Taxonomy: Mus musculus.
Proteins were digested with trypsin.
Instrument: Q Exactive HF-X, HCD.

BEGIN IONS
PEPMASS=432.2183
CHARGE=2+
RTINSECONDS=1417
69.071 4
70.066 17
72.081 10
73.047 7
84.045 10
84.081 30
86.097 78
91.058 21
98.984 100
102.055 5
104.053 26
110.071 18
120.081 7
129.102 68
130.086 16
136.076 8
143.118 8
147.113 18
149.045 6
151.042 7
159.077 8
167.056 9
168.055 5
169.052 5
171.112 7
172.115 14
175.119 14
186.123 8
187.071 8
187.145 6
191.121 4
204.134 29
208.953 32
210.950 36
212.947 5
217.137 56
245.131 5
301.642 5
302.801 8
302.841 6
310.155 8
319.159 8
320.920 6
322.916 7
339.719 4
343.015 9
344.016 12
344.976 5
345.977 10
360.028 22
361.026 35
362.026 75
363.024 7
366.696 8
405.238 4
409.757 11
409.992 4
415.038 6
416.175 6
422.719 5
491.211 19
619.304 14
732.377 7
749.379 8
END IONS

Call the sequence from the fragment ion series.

The neutral mass calculated from the precursor m/z 432.2183 and charge 2+ is 862.422 Da.

y fragments, read from the C-terminus, starting with one water and one proton (19.018):
y1 147.113: +128.095 = K
y2 204.134: +57.021 = G
y3 319.159: +115.025 = D
y5 491.211: +172.052 = a gap that could be D + G
y6 619.304: +128.093 = K
y7 732.377: +113.073 = L/I
From the last y ion to the intact peptide (MH+): 131.05 = M

Reading, N- to C-terminus: MLK[gap 172.052]DGK (unresolved stretches are given as masses). L stands for leucine or isoleucine, which have the same mass.

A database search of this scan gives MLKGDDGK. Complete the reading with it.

172.052: GD, 172.048 by calculation
Whole peptide: calculated 862.422 Da, measured 862.422.

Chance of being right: 99%
Assigned peaks: immonium K-NH3 = 84.081, immonium L/I = 86.097, immonium M = 104.053, y1-H2O = 129.102, y1-NH3 = 130.086, y1 = 147.113, y2-H2O = 186.123, y2 = 204.134, a2 = 217.137, b2 = 245.131, y6-NH3²⁺ = 301.642, y6²⁺ = 310.155, y3 = 319.159, y7²⁺ = 366.696, y4-H2O = 416.175, y5 = 491.211, y6 = 619.304, y7 = 732.377